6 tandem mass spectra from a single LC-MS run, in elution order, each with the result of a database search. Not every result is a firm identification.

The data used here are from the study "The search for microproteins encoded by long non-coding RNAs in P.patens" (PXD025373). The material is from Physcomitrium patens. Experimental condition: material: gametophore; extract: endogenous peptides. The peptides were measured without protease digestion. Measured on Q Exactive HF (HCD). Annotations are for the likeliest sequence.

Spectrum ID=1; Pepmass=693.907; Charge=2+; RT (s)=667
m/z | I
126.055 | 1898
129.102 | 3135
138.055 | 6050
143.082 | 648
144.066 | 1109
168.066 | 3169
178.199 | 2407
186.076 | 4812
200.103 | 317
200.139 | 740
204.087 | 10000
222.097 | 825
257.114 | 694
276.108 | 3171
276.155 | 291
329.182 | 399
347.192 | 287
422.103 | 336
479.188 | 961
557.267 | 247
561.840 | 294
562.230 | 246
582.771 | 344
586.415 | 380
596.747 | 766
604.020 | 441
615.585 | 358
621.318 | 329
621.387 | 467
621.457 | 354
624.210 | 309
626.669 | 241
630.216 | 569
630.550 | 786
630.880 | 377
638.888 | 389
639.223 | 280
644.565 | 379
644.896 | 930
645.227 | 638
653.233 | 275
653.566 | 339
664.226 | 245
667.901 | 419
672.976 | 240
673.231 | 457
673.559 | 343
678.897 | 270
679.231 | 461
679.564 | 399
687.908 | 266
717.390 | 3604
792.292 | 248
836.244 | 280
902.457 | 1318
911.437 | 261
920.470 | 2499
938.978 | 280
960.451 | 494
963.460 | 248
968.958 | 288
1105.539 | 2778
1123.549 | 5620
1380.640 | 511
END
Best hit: unidentified

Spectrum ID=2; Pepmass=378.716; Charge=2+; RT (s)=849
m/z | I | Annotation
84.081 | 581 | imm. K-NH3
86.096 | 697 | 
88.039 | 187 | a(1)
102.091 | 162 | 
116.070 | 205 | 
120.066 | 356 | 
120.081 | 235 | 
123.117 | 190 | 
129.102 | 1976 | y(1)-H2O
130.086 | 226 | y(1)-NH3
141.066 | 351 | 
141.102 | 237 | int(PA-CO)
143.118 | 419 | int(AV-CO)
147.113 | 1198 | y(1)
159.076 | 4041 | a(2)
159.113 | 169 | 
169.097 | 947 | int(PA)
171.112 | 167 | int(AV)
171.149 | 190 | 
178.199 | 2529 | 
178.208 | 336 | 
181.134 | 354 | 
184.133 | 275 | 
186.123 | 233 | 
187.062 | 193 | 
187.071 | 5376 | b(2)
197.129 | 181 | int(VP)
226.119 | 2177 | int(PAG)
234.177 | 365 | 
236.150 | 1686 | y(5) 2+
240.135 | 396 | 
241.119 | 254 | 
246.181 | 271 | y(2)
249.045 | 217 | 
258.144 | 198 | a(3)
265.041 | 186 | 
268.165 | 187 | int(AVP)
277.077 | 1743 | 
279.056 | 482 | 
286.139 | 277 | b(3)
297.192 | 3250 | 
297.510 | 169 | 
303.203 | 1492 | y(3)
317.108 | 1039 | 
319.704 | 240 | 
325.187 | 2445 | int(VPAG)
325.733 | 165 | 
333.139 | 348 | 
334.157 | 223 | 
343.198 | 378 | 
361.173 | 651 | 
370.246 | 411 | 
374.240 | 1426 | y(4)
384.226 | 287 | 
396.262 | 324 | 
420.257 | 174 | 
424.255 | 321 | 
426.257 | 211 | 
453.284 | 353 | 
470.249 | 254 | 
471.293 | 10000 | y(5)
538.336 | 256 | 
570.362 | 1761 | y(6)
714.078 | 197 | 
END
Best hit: DAVPAGVK, firm
Residues the ladder does not order: D1-A2

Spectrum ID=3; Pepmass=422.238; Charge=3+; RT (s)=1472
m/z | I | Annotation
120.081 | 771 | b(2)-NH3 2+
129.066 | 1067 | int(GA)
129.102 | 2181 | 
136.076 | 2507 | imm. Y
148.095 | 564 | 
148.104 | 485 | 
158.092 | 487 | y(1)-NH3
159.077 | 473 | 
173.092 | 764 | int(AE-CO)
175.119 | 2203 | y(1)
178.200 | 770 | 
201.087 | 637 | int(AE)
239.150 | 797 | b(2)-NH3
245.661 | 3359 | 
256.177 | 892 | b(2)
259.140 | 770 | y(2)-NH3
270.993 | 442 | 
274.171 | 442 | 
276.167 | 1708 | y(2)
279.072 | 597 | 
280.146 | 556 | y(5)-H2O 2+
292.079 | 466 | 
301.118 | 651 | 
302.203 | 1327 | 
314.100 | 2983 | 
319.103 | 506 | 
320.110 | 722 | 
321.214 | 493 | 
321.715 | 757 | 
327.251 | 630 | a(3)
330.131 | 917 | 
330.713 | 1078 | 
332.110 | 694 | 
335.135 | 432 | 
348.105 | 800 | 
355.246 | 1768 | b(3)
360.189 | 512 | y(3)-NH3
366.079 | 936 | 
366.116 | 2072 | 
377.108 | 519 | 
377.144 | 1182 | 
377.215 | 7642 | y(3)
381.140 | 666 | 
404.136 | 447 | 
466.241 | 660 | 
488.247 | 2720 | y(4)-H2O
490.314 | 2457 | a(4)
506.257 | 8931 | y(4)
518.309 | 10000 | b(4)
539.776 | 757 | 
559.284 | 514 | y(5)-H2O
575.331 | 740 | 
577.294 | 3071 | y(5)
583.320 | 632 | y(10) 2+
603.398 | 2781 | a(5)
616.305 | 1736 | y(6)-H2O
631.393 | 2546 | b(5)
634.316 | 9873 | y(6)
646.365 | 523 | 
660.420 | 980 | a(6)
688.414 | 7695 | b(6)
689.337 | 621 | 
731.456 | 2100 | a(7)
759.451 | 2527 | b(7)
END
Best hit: VRVYLGAETTR, firm
Source protein: Photosystem I iron-sulfur center (psaC, Q6YXQ2)
Residues the ladder does not order: none

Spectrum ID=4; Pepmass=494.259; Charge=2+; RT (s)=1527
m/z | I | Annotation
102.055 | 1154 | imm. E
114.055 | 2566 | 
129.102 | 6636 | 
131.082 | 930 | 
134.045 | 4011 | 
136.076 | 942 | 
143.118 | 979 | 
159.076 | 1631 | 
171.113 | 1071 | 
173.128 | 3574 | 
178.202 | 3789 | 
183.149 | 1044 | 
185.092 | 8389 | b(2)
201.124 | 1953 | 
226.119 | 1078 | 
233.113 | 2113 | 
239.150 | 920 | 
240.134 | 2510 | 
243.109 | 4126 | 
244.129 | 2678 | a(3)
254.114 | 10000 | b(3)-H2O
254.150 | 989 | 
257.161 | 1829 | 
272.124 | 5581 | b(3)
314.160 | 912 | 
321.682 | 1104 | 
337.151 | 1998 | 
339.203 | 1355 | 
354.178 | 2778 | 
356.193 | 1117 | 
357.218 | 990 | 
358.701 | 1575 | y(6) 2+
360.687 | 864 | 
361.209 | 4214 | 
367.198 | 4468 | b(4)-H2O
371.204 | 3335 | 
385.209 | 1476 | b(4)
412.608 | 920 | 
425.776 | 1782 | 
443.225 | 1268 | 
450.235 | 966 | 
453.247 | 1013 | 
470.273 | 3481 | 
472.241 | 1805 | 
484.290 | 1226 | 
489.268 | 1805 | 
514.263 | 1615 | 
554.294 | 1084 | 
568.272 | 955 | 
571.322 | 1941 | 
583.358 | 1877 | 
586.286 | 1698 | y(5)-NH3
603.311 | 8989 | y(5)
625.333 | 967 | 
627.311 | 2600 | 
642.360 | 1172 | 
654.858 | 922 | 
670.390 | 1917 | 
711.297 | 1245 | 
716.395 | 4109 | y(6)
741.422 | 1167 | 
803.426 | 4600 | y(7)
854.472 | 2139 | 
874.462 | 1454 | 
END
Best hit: PSSLLREGE, tentative; alternatively PSSLETTPR, speculative

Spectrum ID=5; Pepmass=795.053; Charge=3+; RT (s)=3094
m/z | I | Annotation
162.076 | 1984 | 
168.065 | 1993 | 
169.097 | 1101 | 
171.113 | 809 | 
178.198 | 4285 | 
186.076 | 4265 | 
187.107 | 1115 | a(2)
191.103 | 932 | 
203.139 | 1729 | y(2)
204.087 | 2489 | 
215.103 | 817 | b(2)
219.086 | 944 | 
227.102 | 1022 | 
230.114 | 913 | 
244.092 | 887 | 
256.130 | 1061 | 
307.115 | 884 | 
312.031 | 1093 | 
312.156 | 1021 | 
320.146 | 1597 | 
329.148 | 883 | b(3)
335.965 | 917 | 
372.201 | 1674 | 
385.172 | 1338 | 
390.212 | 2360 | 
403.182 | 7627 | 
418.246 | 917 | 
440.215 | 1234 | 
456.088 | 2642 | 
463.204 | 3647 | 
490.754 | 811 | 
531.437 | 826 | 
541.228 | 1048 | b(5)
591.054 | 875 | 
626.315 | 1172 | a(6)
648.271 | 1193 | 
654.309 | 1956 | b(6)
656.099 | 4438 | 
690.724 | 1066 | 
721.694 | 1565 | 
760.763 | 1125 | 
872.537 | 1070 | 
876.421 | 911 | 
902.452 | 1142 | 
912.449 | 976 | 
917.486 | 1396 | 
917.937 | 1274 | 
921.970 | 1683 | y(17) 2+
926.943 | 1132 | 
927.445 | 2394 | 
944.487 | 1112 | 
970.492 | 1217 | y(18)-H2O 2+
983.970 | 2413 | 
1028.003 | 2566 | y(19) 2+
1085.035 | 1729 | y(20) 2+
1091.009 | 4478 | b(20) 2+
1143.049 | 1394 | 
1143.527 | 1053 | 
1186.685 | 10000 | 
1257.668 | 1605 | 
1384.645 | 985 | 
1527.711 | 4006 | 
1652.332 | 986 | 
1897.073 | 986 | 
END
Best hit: VDNPDIPVDRKPSDDEPFSGLA, tentative

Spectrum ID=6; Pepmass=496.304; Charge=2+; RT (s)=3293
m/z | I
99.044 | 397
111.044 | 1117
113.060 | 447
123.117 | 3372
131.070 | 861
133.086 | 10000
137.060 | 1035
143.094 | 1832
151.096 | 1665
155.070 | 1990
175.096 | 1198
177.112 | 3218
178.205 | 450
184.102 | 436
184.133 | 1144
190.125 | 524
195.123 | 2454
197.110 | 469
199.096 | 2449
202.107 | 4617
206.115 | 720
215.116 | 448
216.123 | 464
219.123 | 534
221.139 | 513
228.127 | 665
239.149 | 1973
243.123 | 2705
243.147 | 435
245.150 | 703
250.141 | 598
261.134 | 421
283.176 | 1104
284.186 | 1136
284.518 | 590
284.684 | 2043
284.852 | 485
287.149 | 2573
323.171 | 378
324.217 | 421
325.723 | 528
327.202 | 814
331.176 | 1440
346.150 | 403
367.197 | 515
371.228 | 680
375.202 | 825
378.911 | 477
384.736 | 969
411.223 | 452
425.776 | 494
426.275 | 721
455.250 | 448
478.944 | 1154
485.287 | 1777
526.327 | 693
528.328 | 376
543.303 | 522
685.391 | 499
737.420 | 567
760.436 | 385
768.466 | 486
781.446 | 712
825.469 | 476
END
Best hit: no reliable match